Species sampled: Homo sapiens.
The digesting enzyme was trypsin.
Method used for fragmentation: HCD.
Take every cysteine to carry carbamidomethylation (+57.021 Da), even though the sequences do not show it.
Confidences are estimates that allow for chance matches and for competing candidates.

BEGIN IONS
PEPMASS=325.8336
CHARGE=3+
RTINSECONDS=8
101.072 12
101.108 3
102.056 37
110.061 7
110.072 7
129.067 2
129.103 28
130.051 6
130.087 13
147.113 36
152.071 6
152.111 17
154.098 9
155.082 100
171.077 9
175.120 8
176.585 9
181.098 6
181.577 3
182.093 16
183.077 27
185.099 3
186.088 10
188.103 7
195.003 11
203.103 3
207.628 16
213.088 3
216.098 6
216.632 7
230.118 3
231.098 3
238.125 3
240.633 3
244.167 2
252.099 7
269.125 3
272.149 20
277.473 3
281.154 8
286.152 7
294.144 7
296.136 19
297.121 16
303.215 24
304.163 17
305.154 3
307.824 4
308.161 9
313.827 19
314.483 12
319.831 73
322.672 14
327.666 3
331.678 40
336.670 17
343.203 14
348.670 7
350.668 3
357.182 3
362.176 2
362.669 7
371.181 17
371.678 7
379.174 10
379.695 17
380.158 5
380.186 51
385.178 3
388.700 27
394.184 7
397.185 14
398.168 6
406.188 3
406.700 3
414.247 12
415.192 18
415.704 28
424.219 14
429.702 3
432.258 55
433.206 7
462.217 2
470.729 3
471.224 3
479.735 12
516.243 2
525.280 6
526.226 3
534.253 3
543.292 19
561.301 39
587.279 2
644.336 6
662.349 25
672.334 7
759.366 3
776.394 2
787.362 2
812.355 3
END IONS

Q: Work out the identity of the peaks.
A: [(147.113, "y1 +K"), (303.215, "y2 +R"), (152.111, "y2++"), (432.258, "y3 +E"), (216.632, "y3++"), (561.301, "y4 +E"), (281.154, "y4++"), (662.349, "y5 +T"), (331.678, "y5++"), (776.394, "y6 +N"), (388.700, "y6++"), (424.219, "y7++ +A"), (415.192, "b4"), (129.103, "y1-H2O"), (130.087, "y1-NH3"), (414.247, "y3-H2O"), (207.628, "y3-H2O++"), (543.292, "y4-H2O"), (272.149, "y4-H2O++"), (644.336, "y5-H2O"), (322.672, "y5-H2O++"), (759.366, "y6-NH3"), (379.695, "y6-H2O++"), (380.186, "y6-NH3++"), (415.704, "y7-NH3++"), (182.093, "b2-H2O"), (183.077, "b2-NH3"), (296.136, "b3-H2O"), (297.121, "b3-NH3"), (397.185, "b4-H2O"), (398.168, "b4-NH3"), (526.226, "b5-H2O"), (812.355, "b7-NH3"), (406.188, "b7-H2O++"), (101.072, "a1"), (286.152, "a3"), (319.831, "parent-H2O+++"), (186.088, "int(AN)"), (188.103, "int(NT-CO)"), (203.103, "int(TE-CO)"), (213.088, "int(TE-H2O)"), (216.098, "int(NT)"), (231.098, "int(TE)"), (516.243, "int(TEER)"), (101.108, "imm K"), (102.056, "imm E")]

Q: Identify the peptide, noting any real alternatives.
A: QANTEERK, secure, 99%